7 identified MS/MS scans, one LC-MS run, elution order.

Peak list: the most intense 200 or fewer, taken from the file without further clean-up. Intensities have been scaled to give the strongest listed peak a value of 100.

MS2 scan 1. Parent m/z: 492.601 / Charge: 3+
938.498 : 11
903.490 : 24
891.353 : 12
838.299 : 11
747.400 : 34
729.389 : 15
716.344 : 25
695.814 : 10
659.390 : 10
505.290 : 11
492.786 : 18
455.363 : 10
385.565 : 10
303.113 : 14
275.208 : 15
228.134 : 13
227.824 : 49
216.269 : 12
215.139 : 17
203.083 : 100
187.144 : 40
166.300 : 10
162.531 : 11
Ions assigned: 275.21 (y2 +KK) | 747.40 (y8) | 903.49 (y10 +GV) | 215.14 (b2 +IT) | 187.14 (a2) | 228.13 (internal VGA) | 303.11 (internal NMG)
Leading candidate: ITINMGVGAASADKK, probability 90%

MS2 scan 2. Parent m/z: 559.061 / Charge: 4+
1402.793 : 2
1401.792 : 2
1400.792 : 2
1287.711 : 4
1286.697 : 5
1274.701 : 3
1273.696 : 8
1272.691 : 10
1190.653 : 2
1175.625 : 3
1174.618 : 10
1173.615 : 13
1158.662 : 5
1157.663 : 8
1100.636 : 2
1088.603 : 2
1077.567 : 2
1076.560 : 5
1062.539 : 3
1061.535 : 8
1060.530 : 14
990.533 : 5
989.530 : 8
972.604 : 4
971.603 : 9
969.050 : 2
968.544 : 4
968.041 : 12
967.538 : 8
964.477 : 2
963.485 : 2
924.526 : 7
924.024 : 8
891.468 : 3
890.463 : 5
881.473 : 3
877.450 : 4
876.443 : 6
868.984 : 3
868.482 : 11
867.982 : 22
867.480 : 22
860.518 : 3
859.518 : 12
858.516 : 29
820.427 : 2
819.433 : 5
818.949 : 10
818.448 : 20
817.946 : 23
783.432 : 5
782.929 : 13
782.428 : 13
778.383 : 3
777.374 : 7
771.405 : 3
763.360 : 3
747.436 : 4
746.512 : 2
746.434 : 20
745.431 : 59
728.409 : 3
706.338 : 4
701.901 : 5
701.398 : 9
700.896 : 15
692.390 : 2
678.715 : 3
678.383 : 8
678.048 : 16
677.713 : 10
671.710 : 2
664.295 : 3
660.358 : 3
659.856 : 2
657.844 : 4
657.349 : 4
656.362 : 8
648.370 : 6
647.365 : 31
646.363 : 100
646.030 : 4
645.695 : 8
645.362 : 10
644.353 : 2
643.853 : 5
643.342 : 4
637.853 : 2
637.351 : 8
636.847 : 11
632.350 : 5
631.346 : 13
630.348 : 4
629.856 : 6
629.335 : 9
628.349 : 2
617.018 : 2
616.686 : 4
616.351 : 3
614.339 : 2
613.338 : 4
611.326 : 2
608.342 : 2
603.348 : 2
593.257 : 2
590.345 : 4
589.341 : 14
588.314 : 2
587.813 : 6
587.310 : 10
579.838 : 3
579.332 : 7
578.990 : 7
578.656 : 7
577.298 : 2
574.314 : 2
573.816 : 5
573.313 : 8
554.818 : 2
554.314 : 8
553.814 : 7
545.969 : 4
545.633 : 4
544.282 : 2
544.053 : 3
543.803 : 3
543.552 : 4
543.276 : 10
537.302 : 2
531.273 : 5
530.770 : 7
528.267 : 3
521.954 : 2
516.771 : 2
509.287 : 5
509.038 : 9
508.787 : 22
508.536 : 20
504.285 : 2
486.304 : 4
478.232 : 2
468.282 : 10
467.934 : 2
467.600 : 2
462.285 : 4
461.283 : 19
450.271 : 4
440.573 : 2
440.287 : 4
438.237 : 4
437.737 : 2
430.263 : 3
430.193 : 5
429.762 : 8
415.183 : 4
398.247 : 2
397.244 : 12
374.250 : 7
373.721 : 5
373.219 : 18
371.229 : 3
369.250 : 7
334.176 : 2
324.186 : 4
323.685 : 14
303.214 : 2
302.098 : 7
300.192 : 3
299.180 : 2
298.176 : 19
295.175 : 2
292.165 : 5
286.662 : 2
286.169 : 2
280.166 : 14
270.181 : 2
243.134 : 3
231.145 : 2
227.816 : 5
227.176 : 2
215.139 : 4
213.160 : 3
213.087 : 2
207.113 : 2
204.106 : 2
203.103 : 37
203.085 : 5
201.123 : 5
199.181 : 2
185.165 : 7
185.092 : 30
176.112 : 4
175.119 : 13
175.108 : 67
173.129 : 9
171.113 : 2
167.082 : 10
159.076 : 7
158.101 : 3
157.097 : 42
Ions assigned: 175.12 (y1 +R) | 303.21 (y2 +K) | 374.25 (y3 +A) | 461.28 (y4 +S) | 231.15 (y4^2+) | 589.34 (y5 +Q) | 295.18 (y5^2+) | 646.36 (y6 +G) | 323.69 (y6^2+) | 745.43 (y7 +V) | 373.22 (y7^2+) | 858.52 (y8 +L) | 429.76 (y8^2+) | 971.60 (y9 +I) | 486.30 (y9^2+) | 1100.64 (y10 +E) | 1157.66 (y11 +G) | 579.33 (y11^2+) | 1272.69 (y12 +D) | 636.85 (y12^2+) | 1400.79 (y13 +K) | 700.90 (y13^2+) | 467.60 (y13^3+) | 782.43 (y14^2+ +Y) | 521.95 (y14^3+) | 817.95 (y15^2+ +A) | 545.63 (y15^3+) | 867.48 (y16^2+ +V) | 578.66 (y16^3+) | 924.02 (y17^2+ +I) | 616.35 (y17^3+) | 967.54 (y18^2+ +S) | 645.36 (y18^3+) | 677.71 (y19^3+ +P) | 508.54 (y19^4+) | 203.10 (b2 +TT) | 1076.56 (b10) | 286.17 (y5-18^2+) | 286.66 (y5-17^2+) | 628.35 (y6-18) | 629.34 (y6-17) | 728.41 (y7-17) | 692.39 (y13-17^2+) | 185.09 (b2-18) | 175.11 (a2) | 157.10 (internal VG) | 159.08 (internal SA) | 171.11 (internal VA) | 173.13 (internal SI-28) | 185.17 (internal IV-28) | 199.18 (internal IL-28) | 201.12 (internal SI) | 213.16 (internal IV) | 215.14 (internal EI-28) | 227.18 (internal IL) | 243.13 (internal EI) | 270.18 (internal LVG) | 280.17 (internal PSI-18) | 292.17 (internal YK) | 298.18 (internal PSI) | 300.19 (internal SIV) | 302.10 (internal DGE) | 334.18 (internal VAY) | 371.23 (internal SIVA) | 397.24 (internal PSIV) | 415.18 (internal DGEI) | 430.19 (internal KDGE) | 468.28 (internal PSIVA) | 478.23 (internal AYKD) | 631.35 (internal PSIVAY) | 158.10 (internal VG 13C) | 176.11 (a2 13C) | 204.11 (b2 13C) | 299.18 (internal PSI 13C) | 324.19 (y6^2+ 13C) | 373.72 (y7^2+ 13C) | 398.25 (internal PSIV 13C) | 430.26 (y8^2+ 13C) | 462.29 (y4 13C) | 467.93 (y13^3+ 13C) | 508.79 (y19^4+ 13C) | 509.04 (y19^4+ 13C2) | 509.29 (y19^4+ 13C3) | 545.97 (y15^3+ 13C) | 578.99 (y16^3+ 13C) | 579.84 (y11^2+ 13C) | 590.35 (y5 13C) | 616.69 (y17^3+ 13C) | 617.02 (y17^3+ 13C2) | 632.35 (internal PSIVAY 13C) | 637.35 (y12^2+ 13C) | 637.85 (y12^2+ 13C2) | 645.70 (y18^3+ 13C) | 646.03 (y18^3+ 13C2) | 647.37 (y6 13C) | 648.37 (y6 13C2) | 678.05 (y19^3+ 13C) | 678.38 (y19^3+ 13C2) | 678.72 (y19^3+ 13C3) | 701.40 (y13^2+ 13C) | 701.90 (y13^2+ 13C2) | 746.43 (y7 13C) | 747.44 (y7 13C2) | 782.93 (y14^2+ 13C) | 783.43 (y14^2+ 13C2) | 818.45 (y15^2+ 13C) | 818.95 (y15^2+ 13C2) | 859.52 (y8 13C) | 860.52 (y8 13C2) | 867.98 (y16^2+ 13C) | 868.48 (y16^2+ 13C2) | 868.98 (y16^2+ 13C3) | 924.53 (y17^2+ 13C) | 968.04 (y18^2+ 13C) | 968.54 (y18^2+ 13C2) | 969.05 (y18^2+ 13C3) | 972.60 (y9 13C) | 1077.57 (b10 13C) | 1158.66 (y11 13C) | 1273.70 (y12 13C) | 1274.70 (y12 13C2) | 1401.79 (y13 13C) | 1402.79 (y13 13C2)
Leading candidate: TTPSIVAYKDGEILVGQSAKR, probability 99%

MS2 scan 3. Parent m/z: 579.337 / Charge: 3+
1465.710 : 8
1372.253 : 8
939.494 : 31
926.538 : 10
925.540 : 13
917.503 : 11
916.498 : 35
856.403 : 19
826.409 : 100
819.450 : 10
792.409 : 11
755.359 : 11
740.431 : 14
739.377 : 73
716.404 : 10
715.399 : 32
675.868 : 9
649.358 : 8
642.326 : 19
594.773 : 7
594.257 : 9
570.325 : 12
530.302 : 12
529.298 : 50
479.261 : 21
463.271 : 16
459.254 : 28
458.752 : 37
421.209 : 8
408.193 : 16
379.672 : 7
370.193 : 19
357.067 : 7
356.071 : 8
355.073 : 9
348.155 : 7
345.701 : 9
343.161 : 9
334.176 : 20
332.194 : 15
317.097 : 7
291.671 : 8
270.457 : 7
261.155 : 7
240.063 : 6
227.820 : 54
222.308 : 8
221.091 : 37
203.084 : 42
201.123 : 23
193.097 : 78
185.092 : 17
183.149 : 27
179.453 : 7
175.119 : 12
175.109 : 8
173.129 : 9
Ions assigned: 529.30 (y5) | 715.40 (y7 +SV) | 925.54 (y9 +PI) | 463.27 (y9^2+) | 570.33 (b6) | 740.43 (b8 +LG) | 530.30 (y5 13C) | 716.40 (y7 13C) | 926.54 (y9 13C)
Leading candidate: GLKAEALGAPISVPVGEK, probability 90%
Apparently also in the isolation window: GYISPYFANK, 2+, precursor 580.29. Ions: 221.09 (b2) | 261.16 (y2) | 332.19 (y3) | 334.18 (b3) | 421.21 (b4) | 479.26 (y4) | 642.33 (y5) | 739.38 (y6) | 826.41 (y7) | 939.49 (y8)

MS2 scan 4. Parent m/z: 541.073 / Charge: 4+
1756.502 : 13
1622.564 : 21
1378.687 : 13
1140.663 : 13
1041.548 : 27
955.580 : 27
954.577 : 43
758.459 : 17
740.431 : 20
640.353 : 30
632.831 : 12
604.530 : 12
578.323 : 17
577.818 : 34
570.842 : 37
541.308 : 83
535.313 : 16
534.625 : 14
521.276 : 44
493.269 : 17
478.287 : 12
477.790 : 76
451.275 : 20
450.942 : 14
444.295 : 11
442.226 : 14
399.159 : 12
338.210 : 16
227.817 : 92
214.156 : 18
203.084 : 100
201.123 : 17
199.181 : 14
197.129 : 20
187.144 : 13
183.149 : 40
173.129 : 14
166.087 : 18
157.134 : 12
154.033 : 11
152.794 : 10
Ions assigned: 444.30 (y4) | 758.46 (y7 +GEK) | 954.58 (y9 +PV) | 477.79 (y9^2+) | 1140.66 (y11 +SV) | 570.84 (y11^2+) | 450.94 (y13^3+ +PI) | 740.43 (b8) | 451.28 (y13^3+ 13C) | 478.29 (y9^2+ 13C) | 955.58 (y9 13C)
Leading candidate: GLKAEALGAPISVPVGEKVLGR, probability 90%

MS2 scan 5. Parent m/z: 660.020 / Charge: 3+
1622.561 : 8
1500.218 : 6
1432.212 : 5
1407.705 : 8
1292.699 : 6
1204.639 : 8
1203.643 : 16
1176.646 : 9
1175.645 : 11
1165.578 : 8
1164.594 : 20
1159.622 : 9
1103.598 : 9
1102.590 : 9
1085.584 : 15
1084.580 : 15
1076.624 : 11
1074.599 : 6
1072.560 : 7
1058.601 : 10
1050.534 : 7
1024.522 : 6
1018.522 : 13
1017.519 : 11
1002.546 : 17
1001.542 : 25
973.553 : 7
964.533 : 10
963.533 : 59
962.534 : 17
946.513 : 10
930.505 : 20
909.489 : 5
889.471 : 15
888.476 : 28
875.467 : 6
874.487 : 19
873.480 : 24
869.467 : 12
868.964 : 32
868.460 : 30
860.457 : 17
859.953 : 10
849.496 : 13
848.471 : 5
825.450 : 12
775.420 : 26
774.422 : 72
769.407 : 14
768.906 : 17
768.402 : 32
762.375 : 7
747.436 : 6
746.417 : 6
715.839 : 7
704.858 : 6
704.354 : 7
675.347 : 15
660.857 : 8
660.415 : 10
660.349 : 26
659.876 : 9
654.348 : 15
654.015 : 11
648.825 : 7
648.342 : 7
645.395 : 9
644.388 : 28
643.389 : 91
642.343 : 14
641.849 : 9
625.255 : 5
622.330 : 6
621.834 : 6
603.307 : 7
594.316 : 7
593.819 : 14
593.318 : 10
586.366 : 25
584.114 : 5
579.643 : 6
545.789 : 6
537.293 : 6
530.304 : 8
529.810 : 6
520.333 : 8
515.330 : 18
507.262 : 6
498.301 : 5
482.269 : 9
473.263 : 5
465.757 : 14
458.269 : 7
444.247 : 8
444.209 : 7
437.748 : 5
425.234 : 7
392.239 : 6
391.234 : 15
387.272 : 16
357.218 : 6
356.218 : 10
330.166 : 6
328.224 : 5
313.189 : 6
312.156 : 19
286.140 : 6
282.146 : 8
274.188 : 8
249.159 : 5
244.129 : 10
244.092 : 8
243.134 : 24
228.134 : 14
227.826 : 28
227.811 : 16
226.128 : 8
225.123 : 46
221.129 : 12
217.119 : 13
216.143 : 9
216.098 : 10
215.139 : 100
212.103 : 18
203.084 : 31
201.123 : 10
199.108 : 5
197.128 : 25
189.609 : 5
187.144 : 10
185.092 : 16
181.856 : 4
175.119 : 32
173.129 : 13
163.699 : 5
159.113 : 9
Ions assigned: 175.12 (y1 +R) | 274.19 (y2 +V) | 387.27 (y3 +L) | 515.33 (y4 +Q) | 586.37 (y5 +A) | 643.39 (y6 +G) | 774.42 (y7 +M) | 888.48 (y8 +N) | 1017.52 (y9 +E) | 1164.59 (y10 +F) | 1407.71 (y12 +DK) | 704.35 (y12^2+) | 768.40 (y13^2+ +K) | 868.46 (y15^2+ +SL) | 243.13 (b2 +EI) | 330.17 (b3 +S) | 545.79 (b9^2+) | 498.30 (y4-17) | 859.95 (y15-17^2+) | 225.12 (b2-18) | 312.16 (b3-18) | 425.23 (b4-18) | 1072.56 (b9-18) | 215.14 (a2) | 654.02 (precursor-18^3+) | 654.35 (precursor-17^3+) | 173.13 (internal IS-28) | 201.12 (internal IS) | 216.10 (internal EN-28) | 244.09 (internal EN) | 244.13 (internal KD) | 313.19 (internal AQL) | 444.25 (internal SLKD) | 216.14 (a2 13C) | 226.13 (b2-18 13C) | 644.39 (y6 13C) | 645.40 (y6 13C2) | 704.86 (y12^2+ 13C) | 768.91 (y13^2+ 13C) | 769.41 (y13^2+ 13C2) | 775.42 (y7 13C) | 860.46 (y15-17^2+ 13C) | 868.96 (y15^2+ 13C) | 869.47 (y15^2+ 13C2) | 889.47 (y8 13C) | 1018.52 (y9 13C)
Leading candidate: EISLKDKFENMGAQLVR, probability 99%
Apparently also in the isolation window: RIEFEVVGATTP, 2+, precursor 659.85. Ions: 217.12 (y2) | 675.35 (b5) | 873.48 (b7) | 930.51 (b8) | 1001.54 (b9) | 1102.59 (b10) | 1203.64 (b11)

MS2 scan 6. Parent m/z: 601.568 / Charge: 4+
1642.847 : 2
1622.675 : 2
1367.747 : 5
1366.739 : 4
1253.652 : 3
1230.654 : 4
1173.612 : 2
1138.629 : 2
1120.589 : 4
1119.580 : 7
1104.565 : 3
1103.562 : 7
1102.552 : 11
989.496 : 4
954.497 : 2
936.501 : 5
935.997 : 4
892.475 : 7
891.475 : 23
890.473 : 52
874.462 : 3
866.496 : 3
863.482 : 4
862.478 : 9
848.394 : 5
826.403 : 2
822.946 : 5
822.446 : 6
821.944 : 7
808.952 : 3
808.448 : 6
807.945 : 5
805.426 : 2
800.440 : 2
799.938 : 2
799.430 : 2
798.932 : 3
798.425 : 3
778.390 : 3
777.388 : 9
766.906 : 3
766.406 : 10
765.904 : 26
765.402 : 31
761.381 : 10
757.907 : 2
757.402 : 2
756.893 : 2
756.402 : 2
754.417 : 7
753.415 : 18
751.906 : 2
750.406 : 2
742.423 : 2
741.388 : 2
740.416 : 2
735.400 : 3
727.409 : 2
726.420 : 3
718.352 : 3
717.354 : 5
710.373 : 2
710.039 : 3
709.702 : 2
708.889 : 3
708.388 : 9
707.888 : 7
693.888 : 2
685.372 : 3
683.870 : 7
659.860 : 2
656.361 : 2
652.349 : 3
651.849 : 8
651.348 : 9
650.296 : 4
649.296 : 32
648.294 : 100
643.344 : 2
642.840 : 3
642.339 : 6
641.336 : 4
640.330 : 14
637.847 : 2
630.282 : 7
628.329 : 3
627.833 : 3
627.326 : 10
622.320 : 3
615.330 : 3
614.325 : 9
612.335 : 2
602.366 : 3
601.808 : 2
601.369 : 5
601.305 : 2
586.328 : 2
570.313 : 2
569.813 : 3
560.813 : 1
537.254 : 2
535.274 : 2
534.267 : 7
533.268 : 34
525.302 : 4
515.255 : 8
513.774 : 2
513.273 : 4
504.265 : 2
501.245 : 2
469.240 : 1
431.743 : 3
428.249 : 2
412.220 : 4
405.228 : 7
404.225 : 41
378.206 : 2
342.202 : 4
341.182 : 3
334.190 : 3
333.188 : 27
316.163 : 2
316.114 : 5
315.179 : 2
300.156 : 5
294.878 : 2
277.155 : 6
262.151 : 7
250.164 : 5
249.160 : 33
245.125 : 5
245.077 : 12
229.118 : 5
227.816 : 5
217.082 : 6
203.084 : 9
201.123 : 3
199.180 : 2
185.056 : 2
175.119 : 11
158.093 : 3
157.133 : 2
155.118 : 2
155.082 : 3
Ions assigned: 175.12 (y1 +R) | 262.15 (y2 +S) | 333.19 (y3 +A) | 404.23 (y4 +A) | 533.27 (y5 +E) | 648.29 (y6 +D) | 761.38 (y7 +I) | 874.46 (y8 +L) | 989.50 (y9 +D) | 1173.61 (y11 +AI) | 709.70 (y19^3+) | 277.16 (b2 +YI) | 378.21 (b3 +T) | 777.39 (b6 +DRQ) | 890.47 (b7 +L) | 1102.55 (b9 +PD) | 1230.65 (b10 +K) | 651.35 (b11^2+ +A) | 707.89 (b12^2+ +I) | 765.40 (b13^2+ +D) | 821.94 (b14^2+ +L) | 936.00 (b16^2+ +ID) | 158.09 (y1-17) | 245.13 (y2-17) | 315.18 (y3-18) | 316.16 (y3-17) | 515.26 (y5-18) | 630.28 (y6-18) | 805.43 (y15-17^2+) | 642.34 (b11-18^2+) | 756.40 (b13-18^2+) | 756.89 (b13-17^2+) | 249.16 (a2) | 862.48 (a7) | 201.12 (internal ID-28) | 217.08 (internal TD) | 229.12 (internal ID) | 245.08 (internal DE) | 300.16 (internal AID) | 316.11 (internal DEA) | 341.18 (internal PDK) | 342.20 (internal IDL) | 412.22 (internal PDKA) | 428.25 (internal DKAI) | 501.25 (internal TDRQ) | 525.30 (internal PDKAI) | 640.33 (internal PDKAID) | 250.16 (a2 13C) | 334.19 (y3 13C) | 405.23 (y4 13C) | 534.27 (y5 13C) | 535.27 (y5 13C2) | 641.34 (internal PDKAID 13C) | 642.84 (b11-18^2+ 13C) | 643.34 (b11-18^2+ 13C2) | 649.30 (y6 13C) | 650.30 (y6 13C2) | 651.85 (b11^2+ 13C) | 652.35 (b11^2+ 13C2) | 708.39 (b12^2+ 13C) | 708.89 (b12^2+ 13C2) | 710.04 (y19^3+ 13C) | 710.37 (y19^3+ 13C2) | 765.90 (b13^2+ 13C) | 766.41 (b13^2+ 13C2) | 766.91 (b13^2+ 13C3) | 778.39 (b6 13C) | 822.45 (b14^2+ 13C) | 822.95 (b14^2+ 13C2) | 863.48 (a7 13C) | 891.48 (b7 13C) | 892.48 (b7 13C2) | 936.50 (b16^2+ 13C) | 1103.56 (b9 13C) | 1104.57 (b9 13C2)
Leading candidate: YITDRQLPDKAIDLIDEAASR, probability 99%

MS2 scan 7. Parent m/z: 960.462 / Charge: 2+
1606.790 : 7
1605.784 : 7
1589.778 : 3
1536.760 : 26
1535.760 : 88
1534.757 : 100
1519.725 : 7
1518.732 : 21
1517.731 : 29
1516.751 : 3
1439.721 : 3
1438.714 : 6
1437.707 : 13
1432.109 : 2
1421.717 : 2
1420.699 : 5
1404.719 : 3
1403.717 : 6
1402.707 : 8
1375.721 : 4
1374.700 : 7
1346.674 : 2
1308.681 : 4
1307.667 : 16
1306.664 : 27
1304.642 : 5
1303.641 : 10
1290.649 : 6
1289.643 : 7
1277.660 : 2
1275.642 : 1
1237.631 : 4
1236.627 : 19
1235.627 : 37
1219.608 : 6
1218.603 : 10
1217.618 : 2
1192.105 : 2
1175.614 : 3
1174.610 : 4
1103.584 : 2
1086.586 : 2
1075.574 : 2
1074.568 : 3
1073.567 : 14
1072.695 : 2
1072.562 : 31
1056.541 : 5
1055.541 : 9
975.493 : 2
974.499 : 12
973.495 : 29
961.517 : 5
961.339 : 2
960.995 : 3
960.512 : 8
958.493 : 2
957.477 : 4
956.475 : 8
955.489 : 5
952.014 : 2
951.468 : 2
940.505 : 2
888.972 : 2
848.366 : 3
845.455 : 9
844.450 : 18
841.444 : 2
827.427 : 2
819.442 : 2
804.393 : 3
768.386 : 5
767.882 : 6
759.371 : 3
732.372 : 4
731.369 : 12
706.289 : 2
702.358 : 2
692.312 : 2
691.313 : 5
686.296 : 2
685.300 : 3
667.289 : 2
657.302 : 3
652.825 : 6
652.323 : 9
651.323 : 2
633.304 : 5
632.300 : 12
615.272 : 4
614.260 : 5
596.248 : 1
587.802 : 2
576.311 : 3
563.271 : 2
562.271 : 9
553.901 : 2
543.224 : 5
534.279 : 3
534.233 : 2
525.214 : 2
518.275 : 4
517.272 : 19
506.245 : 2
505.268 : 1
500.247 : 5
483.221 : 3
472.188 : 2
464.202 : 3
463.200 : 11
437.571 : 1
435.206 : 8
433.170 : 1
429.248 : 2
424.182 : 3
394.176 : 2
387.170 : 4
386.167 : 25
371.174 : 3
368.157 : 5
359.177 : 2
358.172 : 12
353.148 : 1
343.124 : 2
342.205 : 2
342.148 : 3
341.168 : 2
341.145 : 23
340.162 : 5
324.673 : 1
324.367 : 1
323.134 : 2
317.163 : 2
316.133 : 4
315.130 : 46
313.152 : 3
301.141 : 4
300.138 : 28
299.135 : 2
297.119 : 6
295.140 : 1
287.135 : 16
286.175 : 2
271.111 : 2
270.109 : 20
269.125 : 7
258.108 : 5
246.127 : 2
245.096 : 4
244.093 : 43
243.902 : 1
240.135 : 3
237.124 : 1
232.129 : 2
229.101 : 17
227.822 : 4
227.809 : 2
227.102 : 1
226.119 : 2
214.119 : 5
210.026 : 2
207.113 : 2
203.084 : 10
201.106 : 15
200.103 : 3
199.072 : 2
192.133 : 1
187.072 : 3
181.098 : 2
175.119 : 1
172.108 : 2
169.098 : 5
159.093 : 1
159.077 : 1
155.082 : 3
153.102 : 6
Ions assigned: 232.13 (y2 +VN) | 517.27 (y4 +RE) | 632.30 (y5 +D) | 731.37 (y6 +V) | 844.45 (y7 +L) | 973.50 (y8 +E) | 1072.56 (y9 +V) | 1235.63 (y10 +Y) | 1306.66 (y11 +A) | 1437.71 (y12 +M) | 1534.76 (y13 +P) | 767.88 (y13^2+) | 1605.78 (y14 +A) | 244.09 (b3 +AGD) | 315.13 (b4 +A) | 386.17 (b5 +A) | 483.22 (b6 +P) | 614.26 (b7 +M) | 685.30 (b8 +A) | 848.37 (b9 +Y) | 214.12 (y2-18) | 500.25 (y4-17) | 615.27 (y5-17) | 827.43 (y7-17) | 955.49 (y8-18) | 956.48 (y8-17) | 1055.54 (y9-17) | 1217.62 (y10-18) | 1218.60 (y10-17) | 1289.64 (y11-17) | 1516.75 (y13-18) | 1517.73 (y13-17) | 759.37 (y13-17^2+) | 297.12 (b4-18) | 368.16 (b5-18) | 596.25 (b7-18) | 667.29 (b8-18) | 287.14 (a4) | 358.17 (a5) | 657.30 (a8) | 159.08 (internal DA-28) | 169.10 (internal AP) | 187.07 (internal DA) | 201.11 (internal PM-28) | 203.08 (internal MA) | 229.10 (internal PM) | 240.14 (internal AAP) | 258.11 (internal DAA) | 300.14 (internal APM) | 342.21 (internal VEL) | 371.17 (internal AAPM) | 463.20 (internal PMAY) | 505.27 (internal YVEL) | 562.27 (internal PMAYV) | 691.31 (internal PMAYVE) | 245.10 (b3 13C) | 301.14 (internal APM 13C) | 316.13 (b4 13C) | 359.18 (a5 13C) | 387.17 (b5 13C) | 464.20 (internal PMAY 13C) | 518.28 (y4 13C) | 563.27 (internal PMAYV 13C) | 633.30 (y5 13C) | 692.31 (internal PMAYVE 13C) | 732.37 (y6 13C) | 768.39 (y13^2+ 13C) | 845.46 (y7 13C) | 957.48 (y8-17 13C) | 974.50 (y8 13C) | 1056.54 (y9-17 13C) | 1073.57 (y9 13C) | 1074.57 (y9 13C2) | 1075.57 (y9 13C3) | 1219.61 (y10-17 13C) | 1236.63 (y10 13C) | 1237.63 (y10 13C2) | 1290.65 (y11-17 13C) | 1307.67 (y11 13C) | 1308.68 (y11 13C2) | 1438.71 (y12 13C) | 1439.72 (y12 13C2) | 1518.73 (y13-17 13C) | 1519.73 (y13-17 13C2) | 1535.76 (y13 13C) | 1536.76 (y13 13C2) | 1606.79 (y14 13C)
Leading candidate: AGDAAPMAYVELVDREVN, probability 99%

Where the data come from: Peptides were produced with trypsin as the protease. The mass spectrometer was Orbitrap Exploris 240.